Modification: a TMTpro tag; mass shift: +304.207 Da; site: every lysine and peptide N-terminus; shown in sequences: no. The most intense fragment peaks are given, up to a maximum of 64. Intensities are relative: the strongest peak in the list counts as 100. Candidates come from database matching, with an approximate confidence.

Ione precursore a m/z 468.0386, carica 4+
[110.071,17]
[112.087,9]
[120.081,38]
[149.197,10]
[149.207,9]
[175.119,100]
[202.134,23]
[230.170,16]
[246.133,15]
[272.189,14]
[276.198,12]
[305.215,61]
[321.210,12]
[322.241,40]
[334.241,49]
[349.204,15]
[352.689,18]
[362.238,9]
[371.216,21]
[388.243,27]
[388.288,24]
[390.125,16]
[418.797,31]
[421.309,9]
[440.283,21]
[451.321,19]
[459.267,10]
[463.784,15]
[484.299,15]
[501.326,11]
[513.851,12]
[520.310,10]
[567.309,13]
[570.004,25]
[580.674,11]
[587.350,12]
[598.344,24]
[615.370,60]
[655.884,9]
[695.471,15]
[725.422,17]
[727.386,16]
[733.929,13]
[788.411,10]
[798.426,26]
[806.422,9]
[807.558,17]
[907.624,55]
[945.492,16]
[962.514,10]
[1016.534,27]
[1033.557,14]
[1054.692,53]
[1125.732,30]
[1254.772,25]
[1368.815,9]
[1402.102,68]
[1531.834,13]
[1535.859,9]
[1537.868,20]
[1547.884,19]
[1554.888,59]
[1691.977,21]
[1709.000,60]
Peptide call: VKAFAENLGRR (99%)
Modifications: only the fixed ones
Formula: C71[13C]14H143N21[15N]4O21
Calculated monoisotopic mass: 1868.1241 Da
Precursor mass error: +0.6 ppm
Matched intensity: 46%
Cleavages seen: 8 of 10
Assigned peaks:
ion	m/z
imm. R-17	112.087
imm. F	120.081
y1	175.119
whole tag	305.215
y3-17	371.216
y3	388.243
b2^2+	418.797
parent-17^4+	463.784
y4-17	484.299
y4	501.326
y5-17	598.344
y5	615.370
y6-17	727.386
y7-17	798.426
b3	907.624
y8-17	945.492
y8	962.514
y9-17	1016.534
y9	1033.557
b4	1054.692
b5	1125.732
b6	1254.772
b7	1368.815

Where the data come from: In terms of species, the sample is from Mus musculus. Experimental condition: strain: C57BL/6J; genotype: wild type; mixed in run: ages 6, 15, 24 and 30 months. Proteins were proteolysed with trypsin. Measured on Orbitrap Fusion Lumos.